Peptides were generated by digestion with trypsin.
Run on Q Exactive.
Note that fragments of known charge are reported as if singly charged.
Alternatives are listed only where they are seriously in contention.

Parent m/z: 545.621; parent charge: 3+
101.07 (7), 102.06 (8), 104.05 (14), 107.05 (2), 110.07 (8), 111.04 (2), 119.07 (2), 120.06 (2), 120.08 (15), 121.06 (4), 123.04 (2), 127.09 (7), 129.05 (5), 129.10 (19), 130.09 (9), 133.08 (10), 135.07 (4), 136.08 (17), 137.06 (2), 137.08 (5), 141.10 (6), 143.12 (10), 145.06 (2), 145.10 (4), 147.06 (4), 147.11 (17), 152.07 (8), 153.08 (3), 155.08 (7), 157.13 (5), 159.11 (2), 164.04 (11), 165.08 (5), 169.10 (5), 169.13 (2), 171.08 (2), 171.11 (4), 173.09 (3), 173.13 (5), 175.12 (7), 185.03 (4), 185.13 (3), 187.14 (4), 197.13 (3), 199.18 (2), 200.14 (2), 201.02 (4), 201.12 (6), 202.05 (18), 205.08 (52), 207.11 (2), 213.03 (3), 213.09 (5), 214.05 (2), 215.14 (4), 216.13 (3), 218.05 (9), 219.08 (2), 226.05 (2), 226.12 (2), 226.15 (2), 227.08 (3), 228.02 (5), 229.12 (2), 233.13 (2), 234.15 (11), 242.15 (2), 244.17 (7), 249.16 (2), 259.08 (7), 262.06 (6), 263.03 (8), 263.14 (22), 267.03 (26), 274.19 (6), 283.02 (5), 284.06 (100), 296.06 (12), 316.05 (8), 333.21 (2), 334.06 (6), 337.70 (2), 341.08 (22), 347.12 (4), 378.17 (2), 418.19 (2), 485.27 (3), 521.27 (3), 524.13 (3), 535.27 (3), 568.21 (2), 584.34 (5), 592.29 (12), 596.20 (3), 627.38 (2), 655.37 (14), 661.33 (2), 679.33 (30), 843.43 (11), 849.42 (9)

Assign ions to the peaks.
104.05: imm. M; 129.10: y1-H2O; 130.09: y1-NH3; 147.11: y1; 200.14: b2; 216.13: y2-H2O; 234.15: y2; 333.21: y3; 485.27: b5; 535.27: y5; 584.34: b6; 592.29: y6; 627.38: a7; 655.37: b7; 661.33: y7-H2O; 679.33: y7; 843.43: b9; 849.42: y9

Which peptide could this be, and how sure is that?
KADIGVAMGISGSDVSK
Confidence: almost certain, 99%
Competing matches: none

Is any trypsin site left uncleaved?
Yes: after K1 (1 in all).

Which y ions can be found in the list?
y1, y2, y3, y5, y6, y7 and y9.

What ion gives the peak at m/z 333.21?
The peak at m/z 333.21 is the ion y3, which here means the last 3 residues (VSK), charge 1+.